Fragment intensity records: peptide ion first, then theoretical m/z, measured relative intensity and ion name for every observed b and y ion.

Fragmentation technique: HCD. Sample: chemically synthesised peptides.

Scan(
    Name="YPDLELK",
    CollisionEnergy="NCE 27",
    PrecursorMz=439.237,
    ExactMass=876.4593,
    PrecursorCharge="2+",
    mzs=[147.11, 260.20, 261.12, 357.71, 376.15, 389.24, 502.32, 617.35, 618.28, 714.40, 731.36],
    intensities=[70, 190, 60, 1000, 20, 30, 110, 310, 20, 850, 10],
    assignment=["y1", "y2", "b2", "y6++", "b3", "y3", "y4", "y5", "b5", "y6", "b6"]
)

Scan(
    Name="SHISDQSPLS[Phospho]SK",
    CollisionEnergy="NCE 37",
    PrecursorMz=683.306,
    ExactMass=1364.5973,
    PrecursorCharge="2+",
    mzs=[147.11, 225.10, 234.14, 338.18, 540.24, 668.30, 755.33],
    intensities=[80, 1000, 50, 230, 30, 40, 40],
    assignment=["y1", "b2", "y2", "b3", "b5", "b6", "b7"]
)

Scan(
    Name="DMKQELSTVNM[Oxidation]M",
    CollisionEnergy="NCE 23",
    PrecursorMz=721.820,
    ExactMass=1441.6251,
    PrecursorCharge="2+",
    mzs=[150.06, 297.09, 411.14, 510.21, 573.78, 611.25, 632.27, 647.29, 698.28, 745.35, 811.37, 832.39, 933.43, 1032.50, 1146.55],
    intensities=[200, 400, 1000, 200, 200, 200, 200, 900, 500, 800, 200, 300, 200, 400, 100],
    assignment=["y1", "y2", "y3", "y4", "b10++", "y5", "b5", "b11++", "y6", "b6", "y7", "b7", "b8", "b9", "b10"]
)

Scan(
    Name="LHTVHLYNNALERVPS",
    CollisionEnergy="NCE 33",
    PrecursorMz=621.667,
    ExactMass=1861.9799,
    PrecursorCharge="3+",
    mzs=[203.10, 251.15, 294.16, 294.67, 302.17, 350.70, 351.21, 352.20, 386.22, 432.74, 451.27, 458.27, 489.76, 546.78, 582.30, 587.31, 588.33, 700.40, 701.41, 706.87, 756.40, 771.44, 781.42, 806.93, 830.95, 864.47, 875.46, 885.48, 978.52, 999.52, 1092.56, 1162.59, 1163.60, 1275.67, 1276.68, 1412.73],
    intensities=[660, 990, 20, 430, 30, 30, 240, 160, 10, 110, 240, 240, 220, 300, 130, 690, 710, 1000, 480, 150, 10, 410, 150, 60, 20, 50, 40, 270, 50, 410, 20, 230, 140, 100, 60, 20],
    assignment=["y2", "b2", "y5++", "b5++", "y3", "y6++", "b6++", "b3", "y7++", "b7++", "b4", "y4", "b8++", "b9++", "b10++", "y5", "b5", "y6", "b6", "y12++", "y13++", "y7", "b13++", "y14++", "b14++", "b7", "y15++", "y8", "b8", "y9", "b9", "y10", "b10", "y11", "b11", "y12"]
)

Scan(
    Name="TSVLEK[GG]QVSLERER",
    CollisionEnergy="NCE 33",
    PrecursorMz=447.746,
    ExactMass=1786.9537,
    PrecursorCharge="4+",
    mzs=[175.12, 189.09, 230.63, 288.16, 295.16, 304.16, 351.70, 395.21, 420.23, 444.75, 460.26, 500.94, 508.78, 530.28, 533.97, 589.31, 629.85, 694.37, 702.39, 742.91, 750.91, 789.42, 1016.55],
    intensities=[120, 270, 50, 70, 10, 20, 30, 410, 30, 590, 30, 180, 570, 20, 40, 20, 450, 1000, 30, 50, 770, 30, 10],
    assignment=["y1", "b2", "y3++", "b3", "y4++", "y2", "y5++", "y6++", "y9+++", "y7++", "y3", "y11+++", "y8++", "b5", "y12+++", "y4", "y9++", "y10++", "y5", "b12++", "y11++", "y6", "y8"]
)

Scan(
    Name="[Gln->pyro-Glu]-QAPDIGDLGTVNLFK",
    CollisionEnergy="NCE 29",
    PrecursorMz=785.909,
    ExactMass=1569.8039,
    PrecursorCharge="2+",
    mzs=[147.11, 280.13, 294.18, 395.16, 407.27, 508.24, 521.31, 565.26, 588.83, 620.38, 680.29, 694.87, 721.42, 778.45, 793.37, 850.39, 891.53, 1006.56, 1063.58, 1176.66, 1277.64, 1291.69],
    intensities=[90, 50, 150, 470, 50, 220, 160, 60, 10, 70, 90, 360, 70, 480, 30, 20, 280, 140, 1000, 80, 40, 50],
    assignment=["y1", "b3", "y2", "b4", "y3", "b5", "y4", "b6", "y11++", "y5", "b7", "y13++", "y6", "y7", "b8", "b9", "y8", "y9", "y10", "y11", "b13", "y12"]
)

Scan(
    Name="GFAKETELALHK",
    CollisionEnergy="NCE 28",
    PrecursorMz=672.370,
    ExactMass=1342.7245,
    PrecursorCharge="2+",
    mzs=[147.11, 205.10, 276.13, 284.17, 397.26, 404.23, 438.73, 468.29, 474.25, 533.27, 534.81, 570.32, 581.38, 599.32, 634.32, 643.86, 710.42, 763.36, 811.47, 876.45, 940.51, 947.48, 1060.57, 1068.60, 1139.64, 1197.63],
    intensities=[210, 310, 180, 640, 200, 120, 20, 170, 30, 280, 590, 740, 190, 580, 100, 90, 160, 120, 610, 130, 1000, 260, 650, 220, 180, 120],
    assignment=["y1", "b2", "b3", "y2", "y3", "b4", "b8++", "y4", "b9++", "b5", "y9++", "y10++", "y5", "b11++", "b6", "y11++", "y6", "b7", "y7", "b8", "y8", "b9", "b10", "y9", "y10", "b11"]
)

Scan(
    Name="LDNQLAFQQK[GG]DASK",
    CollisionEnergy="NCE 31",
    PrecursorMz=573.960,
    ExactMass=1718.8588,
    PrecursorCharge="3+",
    mzs=[147.11, 229.12, 234.14, 305.18, 343.16, 395.71, 420.21, 459.74, 471.22, 533.27, 568.79, 584.30, 625.33, 655.34, 662.35, 689.36, 746.38, 787.38, 790.41, 802.41, 803.89, 918.46, 930.47, 1065.53, 1136.57, 1249.65],
    intensities=[340, 650, 390, 400, 220, 40, 560, 100, 660, 550, 400, 260, 310, 350, 990, 190, 280, 50, 1000, 60, 450, 680, 50, 990, 930, 350],
    assignment=["y1", "b2", "y2", "y3", "b3", "y6++", "y4", "y7++", "b4", "y8++", "y9++", "b5", "y10++", "b6", "y5", "y11++", "y12++", "b13++", "y6", "b7", "y13++", "y7", "b8", "y8", "y9", "y10"]
)

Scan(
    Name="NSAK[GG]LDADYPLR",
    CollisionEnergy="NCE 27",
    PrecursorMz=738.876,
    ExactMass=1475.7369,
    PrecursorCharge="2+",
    mzs=[175.12, 202.08, 273.12, 385.26, 515.26, 548.32, 602.82, 628.34, 638.34, 681.85, 734.38, 849.41, 929.43, 962.49, 1092.50, 1204.63, 1275.67],
    intensities=[160, 120, 170, 370, 250, 470, 210, 220, 380, 620, 360, 760, 130, 1000, 130, 320, 110],
    assignment=["y1", "b2", "b3", "y3", "b4", "y4", "y9++", "b5", "y10++", "y11++", "y6", "y7", "b8", "y8", "b9", "y9", "y10"]
)

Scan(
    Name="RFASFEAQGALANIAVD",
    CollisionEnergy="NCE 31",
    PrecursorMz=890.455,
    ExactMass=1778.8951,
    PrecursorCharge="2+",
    mzs=[233.11, 304.15, 375.21, 417.23, 462.25, 469.23, 497.74, 533.26, 589.80, 609.31, 625.32, 682.34, 738.36, 774.40, 809.39, 937.45, 994.47, 1065.51, 1178.60, 1249.63, 1363.68, 1476.76, 1547.80],
    intensities=[203, 62, 31, 31, 47, 47, 593, 1000, 844, 94, 625, 422, 203, 78, 234, 375, 203, 921, 437, 359, 516, 109, 125],
    assignment=["y2", "y3", "b3", "y4", "b4", "b8++", "b9++", "b10++", "b11++", "b5", "b12++", "b13++", "b6", "b15++", "b7", "b8", "b9", "b10", "b11", "b12", "b13", "b14", "b15"]
)